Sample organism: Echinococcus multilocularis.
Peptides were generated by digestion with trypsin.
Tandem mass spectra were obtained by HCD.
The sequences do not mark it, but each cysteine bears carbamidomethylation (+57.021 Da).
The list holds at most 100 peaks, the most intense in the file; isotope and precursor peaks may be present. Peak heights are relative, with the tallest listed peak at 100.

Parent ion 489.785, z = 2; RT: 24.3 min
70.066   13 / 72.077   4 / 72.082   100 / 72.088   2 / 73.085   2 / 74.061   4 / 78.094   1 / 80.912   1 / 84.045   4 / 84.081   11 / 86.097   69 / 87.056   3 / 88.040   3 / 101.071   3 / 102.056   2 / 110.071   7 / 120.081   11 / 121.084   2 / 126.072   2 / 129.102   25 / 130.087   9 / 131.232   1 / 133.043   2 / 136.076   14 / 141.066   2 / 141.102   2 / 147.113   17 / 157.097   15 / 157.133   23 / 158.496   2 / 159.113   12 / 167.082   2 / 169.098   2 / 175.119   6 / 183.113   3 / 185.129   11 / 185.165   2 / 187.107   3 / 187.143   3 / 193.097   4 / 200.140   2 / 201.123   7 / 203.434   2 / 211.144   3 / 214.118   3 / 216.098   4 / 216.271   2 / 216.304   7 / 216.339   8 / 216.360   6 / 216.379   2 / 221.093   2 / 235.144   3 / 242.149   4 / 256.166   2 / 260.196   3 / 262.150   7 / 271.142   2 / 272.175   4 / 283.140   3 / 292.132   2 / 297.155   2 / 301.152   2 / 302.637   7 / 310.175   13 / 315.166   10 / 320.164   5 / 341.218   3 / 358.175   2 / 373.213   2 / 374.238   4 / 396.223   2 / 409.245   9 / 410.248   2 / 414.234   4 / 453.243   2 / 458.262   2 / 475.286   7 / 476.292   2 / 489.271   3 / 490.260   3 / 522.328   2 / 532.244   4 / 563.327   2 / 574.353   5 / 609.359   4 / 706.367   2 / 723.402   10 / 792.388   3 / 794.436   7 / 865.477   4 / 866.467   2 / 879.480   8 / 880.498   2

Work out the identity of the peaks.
{"72.08": "V immonium", "86.10": "L/I immonium", "129.10": "a(2)", "147.11": "y(1)", "157.10": "b(2)", "136.08": "Y immonium", "310.18": "y(2)", "84.08": "K-NH3 immonium", "315.17": "int NSI", "723.40": "y(6)", "130.09": "y(1)-NH3", "409.25": "y(3)", "201.12": "int SI", "609.36": "y(5)", "414.23": "int VNSI", "87.06": "N immonium", "283.14": "int VNS-H2O", "183.11": "int SI-H2O", "214.12": "int VN", "297.16": "int NSI-H2O", "410.25": "y(3)+i", "256.17": "b(3)", "522.33": "y(4)", "301.15": "int VNS", "271.14": "int GVN", "358.18": "int GVNS", "73.09": "V immonium+i"}

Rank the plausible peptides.
VGVNSIVYK
Estimated probability: 99%

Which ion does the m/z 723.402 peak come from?
At m/z 723.402 the ion is y(6), which denotes the last 6 residues (NSIVYK), charge 1+.

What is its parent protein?
Probable mannose-6-phosphate isomerase (PMIH, Q9GP38), residues 16 to 24.